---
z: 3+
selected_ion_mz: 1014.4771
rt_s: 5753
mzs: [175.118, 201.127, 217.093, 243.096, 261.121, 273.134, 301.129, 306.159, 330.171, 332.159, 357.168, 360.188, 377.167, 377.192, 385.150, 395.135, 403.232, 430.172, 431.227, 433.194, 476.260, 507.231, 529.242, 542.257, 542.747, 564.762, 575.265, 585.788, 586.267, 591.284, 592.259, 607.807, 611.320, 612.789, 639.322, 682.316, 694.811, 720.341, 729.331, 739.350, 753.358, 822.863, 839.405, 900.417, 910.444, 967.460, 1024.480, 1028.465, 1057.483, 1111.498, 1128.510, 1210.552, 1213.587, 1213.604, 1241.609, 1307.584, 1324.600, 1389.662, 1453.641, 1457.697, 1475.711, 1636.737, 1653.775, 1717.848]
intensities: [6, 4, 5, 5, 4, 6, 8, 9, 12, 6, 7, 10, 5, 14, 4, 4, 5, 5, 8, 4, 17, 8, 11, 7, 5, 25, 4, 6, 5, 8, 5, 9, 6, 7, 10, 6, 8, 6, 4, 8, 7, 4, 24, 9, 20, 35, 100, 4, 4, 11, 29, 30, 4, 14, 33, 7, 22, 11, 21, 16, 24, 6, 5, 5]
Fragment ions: 175.118 -> y1 | 261.121 -> internal PY | 273.134 -> internal NW-CO | 301.129 -> internal NW | 306.159 -> y2 | 332.159 -> b3 | 360.188 -> internal PYV | 377.192 -> y3 | 403.232 -> a4 | 430.172 -> internal ENW | 431.227 -> b4 | 476.260 -> y4 | 564.762 -> b10^2 | 591.284 -> y5 | 612.789 -> b11-NH3^2 | 639.322 -> b6 | 720.341 -> y6-H2O | 753.358 -> b7 | 839.405 -> y7 | 900.417 -> b8 | 910.444 -> y8 | 967.460 -> y9 | 1024.480 -> y10 | 1057.483 -> b19-H2O^2 | 1111.498 -> b10-NH3 | 1128.510 -> b10 | 1210.552 -> y11 | 1213.604 -> a11 | 1241.609 -> b11 | 1307.584 -> y12-NH3 | 1324.600 -> y12 | 1453.641 -> y13 | 1457.697 -> b13-H2O | 1475.711 -> b13 | 1636.737 -> y15-NH3 | 1653.775 -> y15 | 1717.848 -> b15
Call: APYVAHNFNNLFSIENWGGATFDVAMR
Chance of being right: 0.99
PTMs: none; Formula: C139H197N37O39S; Calculated mass: 3040.4290 Da; Precursor mass error: -6.4 ppm; Taxon: Rattus norvegicus; Precursor neutral mass: 3040.409 Da

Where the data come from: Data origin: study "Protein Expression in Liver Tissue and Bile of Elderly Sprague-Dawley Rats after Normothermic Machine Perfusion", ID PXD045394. This sample is of Rattus norvegicus origin. Recorded for this sample: strain: Sprague-Dawley; material: liver tissue. The digest was prepared with trypsin. Mass spectrometer used: impact II.